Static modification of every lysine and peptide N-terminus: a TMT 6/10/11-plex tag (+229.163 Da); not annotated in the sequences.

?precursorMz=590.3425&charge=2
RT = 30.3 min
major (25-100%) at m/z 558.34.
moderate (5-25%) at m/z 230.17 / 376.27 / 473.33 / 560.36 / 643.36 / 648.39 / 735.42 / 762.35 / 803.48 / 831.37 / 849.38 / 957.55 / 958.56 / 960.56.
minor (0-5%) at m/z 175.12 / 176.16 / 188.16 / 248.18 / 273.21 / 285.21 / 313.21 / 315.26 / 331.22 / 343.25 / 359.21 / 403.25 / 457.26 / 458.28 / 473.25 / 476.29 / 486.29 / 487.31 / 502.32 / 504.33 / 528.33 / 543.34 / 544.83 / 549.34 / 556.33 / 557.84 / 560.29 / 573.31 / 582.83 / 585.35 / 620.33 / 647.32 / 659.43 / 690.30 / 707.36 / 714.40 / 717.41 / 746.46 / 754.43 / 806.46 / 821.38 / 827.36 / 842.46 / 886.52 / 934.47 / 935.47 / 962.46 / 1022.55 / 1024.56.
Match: M(ox)GSVSPK, 90%
Modified residues: oxidation on M1 | Calculated monoisotopic mass: 1178.6735 Da | Share of listed intensity explained: 53% | Bonds covered: 6 of 6 | Order taken from the database: none
Ions assigned: 376.27 -> y1 | 473.33 -> y2 | 560.36 -> y3 | 659.43 -> y4 | 746.46 -> y5 | 803.48 -> y6 | 620.33 -> b4 | 707.36 -> b5 | 543.34 -> y3-NH3 | 457.26 -> b3-CH4SO | 556.33 -> b4-CH4SO | 643.36 -> b5-CH4SO | 558.34 -> p-CH4SO²⁺ | 230.17 -> whole tag

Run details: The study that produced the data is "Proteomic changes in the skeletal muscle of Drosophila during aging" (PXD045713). The material is from Drosophila melanogaster. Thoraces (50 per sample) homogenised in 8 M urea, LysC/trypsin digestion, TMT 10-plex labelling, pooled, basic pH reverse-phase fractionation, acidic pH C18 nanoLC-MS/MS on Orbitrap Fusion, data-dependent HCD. Recorded for this sample: run type: fraction series; strain: w1118; material: thorax (skeletal muscle), male; mixed conditions: age 1 week and 8 weeks; fraction: 1. Proteolysis was carried out with trypsin. Fragment spectra were generated by HCD and measured on Orbitrap Fusion.